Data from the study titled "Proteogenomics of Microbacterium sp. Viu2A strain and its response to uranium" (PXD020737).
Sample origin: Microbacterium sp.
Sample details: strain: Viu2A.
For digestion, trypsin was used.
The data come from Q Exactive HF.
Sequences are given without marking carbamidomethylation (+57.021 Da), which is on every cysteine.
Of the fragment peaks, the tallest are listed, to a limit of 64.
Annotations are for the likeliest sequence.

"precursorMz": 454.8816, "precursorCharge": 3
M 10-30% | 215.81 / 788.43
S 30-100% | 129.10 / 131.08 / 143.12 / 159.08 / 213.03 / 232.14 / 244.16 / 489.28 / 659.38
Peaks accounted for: y2 232.14, y4 489.28, y6 659.38, y7 788.43, b2 159.08, a2 131.08
First choice: TGDGPM(ox)EAVKEGR, 0.90
Elemental formula: C54H91N17O22S | Calculated mass: 1361.6245 Da | Order not fixed by the main ion series: T1-G2, D3-M6, A8-V9, K10-E11, G12-R13